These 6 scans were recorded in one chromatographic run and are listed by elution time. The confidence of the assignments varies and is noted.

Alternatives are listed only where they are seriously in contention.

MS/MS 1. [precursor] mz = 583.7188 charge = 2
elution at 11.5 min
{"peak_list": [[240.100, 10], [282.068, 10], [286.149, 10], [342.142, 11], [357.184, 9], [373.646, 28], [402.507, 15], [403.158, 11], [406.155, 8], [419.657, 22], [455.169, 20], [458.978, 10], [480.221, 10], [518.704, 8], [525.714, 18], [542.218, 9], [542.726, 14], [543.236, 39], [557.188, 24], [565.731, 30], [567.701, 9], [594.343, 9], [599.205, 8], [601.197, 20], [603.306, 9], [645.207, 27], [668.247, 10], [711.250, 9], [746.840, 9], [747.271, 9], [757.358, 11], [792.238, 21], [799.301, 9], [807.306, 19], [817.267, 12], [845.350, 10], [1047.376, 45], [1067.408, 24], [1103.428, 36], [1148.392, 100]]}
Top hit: unassigned

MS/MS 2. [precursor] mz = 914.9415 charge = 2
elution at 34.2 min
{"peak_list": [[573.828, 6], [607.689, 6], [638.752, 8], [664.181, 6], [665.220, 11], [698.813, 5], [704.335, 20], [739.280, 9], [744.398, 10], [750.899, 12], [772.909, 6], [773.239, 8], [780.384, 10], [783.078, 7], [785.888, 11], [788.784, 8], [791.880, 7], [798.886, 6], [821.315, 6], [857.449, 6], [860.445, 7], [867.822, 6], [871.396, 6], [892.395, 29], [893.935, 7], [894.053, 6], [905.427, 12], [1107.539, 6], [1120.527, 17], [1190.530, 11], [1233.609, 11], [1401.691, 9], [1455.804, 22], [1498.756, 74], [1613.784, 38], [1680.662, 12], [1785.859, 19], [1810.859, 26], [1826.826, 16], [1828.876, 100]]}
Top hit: SQDPPALAR(cit)STPGSNSSR
Reliability: 40%
Explained peaks:
| m/z | ion |
|---|---|
| 704.34 | y7 |
| 780.38 | b8 |
| 798.89 | y16-17^2 |
| 892.40 | y9 |
| 1107.54 | b11-18 |
| 1120.53 | y11 |
| 1233.61 | y12 |
| 1401.69 | y14 |
| 1498.76 | y15 |
| 1613.78 | y16 |
| 1828.88 | precursor |

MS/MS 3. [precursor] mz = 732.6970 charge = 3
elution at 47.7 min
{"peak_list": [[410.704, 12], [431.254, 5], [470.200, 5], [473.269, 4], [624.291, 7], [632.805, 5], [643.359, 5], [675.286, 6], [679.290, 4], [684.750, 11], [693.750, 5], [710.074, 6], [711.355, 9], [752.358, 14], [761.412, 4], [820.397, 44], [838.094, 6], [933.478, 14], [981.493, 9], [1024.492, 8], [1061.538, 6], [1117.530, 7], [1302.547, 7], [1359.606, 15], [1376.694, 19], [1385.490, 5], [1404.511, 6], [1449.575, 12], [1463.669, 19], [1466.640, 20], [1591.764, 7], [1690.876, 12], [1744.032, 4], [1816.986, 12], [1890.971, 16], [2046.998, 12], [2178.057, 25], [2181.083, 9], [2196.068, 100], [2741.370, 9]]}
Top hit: M(ox)SAAEAVKEKW(ox)LPYEAGQR
Reliability: 40%
Explained peaks:
| m/z | ion |
|---|---|
| 410.70 | y7^2 |
| 820.40 | y7 |
| 933.48 | y8 |
| 981.49 | y17^2 |
| 1061.54 | b10 |
| 1117.53 | y9-18 |
| 1376.69 | b12 |
| 1690.88 | y14 |
| 1890.97 | y16 |
| 2196.07 | precursor |

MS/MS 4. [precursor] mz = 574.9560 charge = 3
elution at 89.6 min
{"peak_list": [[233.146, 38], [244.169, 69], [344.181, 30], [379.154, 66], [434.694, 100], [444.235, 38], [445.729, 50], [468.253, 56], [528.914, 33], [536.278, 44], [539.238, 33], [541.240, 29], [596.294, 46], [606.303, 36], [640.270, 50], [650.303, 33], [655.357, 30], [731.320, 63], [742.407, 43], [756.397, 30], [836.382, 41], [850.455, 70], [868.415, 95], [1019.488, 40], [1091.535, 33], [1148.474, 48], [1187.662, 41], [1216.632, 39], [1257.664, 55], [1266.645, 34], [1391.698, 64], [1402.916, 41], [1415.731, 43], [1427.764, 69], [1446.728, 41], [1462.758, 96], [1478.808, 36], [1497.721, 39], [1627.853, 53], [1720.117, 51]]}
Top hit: none found

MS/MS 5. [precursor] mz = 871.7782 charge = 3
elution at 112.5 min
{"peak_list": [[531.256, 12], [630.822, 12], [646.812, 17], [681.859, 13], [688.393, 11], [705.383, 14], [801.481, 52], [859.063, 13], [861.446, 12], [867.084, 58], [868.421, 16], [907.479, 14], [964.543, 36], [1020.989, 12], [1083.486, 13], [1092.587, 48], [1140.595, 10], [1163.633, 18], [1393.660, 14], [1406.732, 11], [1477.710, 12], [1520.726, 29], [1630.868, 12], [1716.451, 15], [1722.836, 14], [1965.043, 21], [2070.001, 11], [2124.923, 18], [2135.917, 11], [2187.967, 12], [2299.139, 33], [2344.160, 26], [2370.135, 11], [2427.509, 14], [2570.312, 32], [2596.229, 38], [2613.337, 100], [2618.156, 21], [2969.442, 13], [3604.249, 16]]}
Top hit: IITITGTQDQIQNAQYLLQNSVK with an aluminium ion in place of three protons (+23.958 Da) (unlocalised)
Reliability: 40%
Explained peaks:
| m/z | ion |
|---|---|
| 630.82 | y11-17^2 |
| 688.39 | y6 |
| 801.48 | y7 |
| 964.54 | y8 |
| 1092.59 | y9 |
| 1163.63 | y10 |
| 2370.14 | y21-17 |
| 2613.34 | precursor |

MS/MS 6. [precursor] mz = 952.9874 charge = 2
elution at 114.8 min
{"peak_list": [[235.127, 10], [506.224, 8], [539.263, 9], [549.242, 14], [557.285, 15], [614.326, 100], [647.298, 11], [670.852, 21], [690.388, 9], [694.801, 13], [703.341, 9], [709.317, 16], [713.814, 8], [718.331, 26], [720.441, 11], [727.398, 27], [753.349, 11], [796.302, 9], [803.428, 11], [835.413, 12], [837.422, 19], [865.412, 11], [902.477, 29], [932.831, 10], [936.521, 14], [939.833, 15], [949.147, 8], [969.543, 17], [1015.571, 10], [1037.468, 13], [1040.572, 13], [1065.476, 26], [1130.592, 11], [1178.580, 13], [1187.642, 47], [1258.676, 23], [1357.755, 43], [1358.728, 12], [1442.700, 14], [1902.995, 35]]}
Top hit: TIDW(diox)VAFAEIIPQNQK
Reliability: 85%
Explained peaks:
| m/z | ion |
|---|---|
| 614.33 | y5 |
| 647.30 | b5 |
| 670.85 | y12-17^2 |
| 718.33 | b6 |
| 727.40 | y6 |
| 837.42 | y14-17^2 |
| 865.41 | b7 |
| 902.48 | y15^2 |
| 969.54 | y8 |
| 1040.57 | y9 |
| 1065.48 | b9 |
| 1178.58 | b10 |
| 1187.64 | y10 |
| 1258.68 | y11 |
| 1357.76 | y12 |

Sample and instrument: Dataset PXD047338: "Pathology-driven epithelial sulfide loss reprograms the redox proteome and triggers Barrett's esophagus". The sample was sourced from Homo sapiens. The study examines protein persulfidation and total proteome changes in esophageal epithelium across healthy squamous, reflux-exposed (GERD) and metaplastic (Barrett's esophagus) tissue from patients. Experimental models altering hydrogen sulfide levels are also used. The sample was digested using trypsin. Analysis was carried out on timsTOF Pro 2.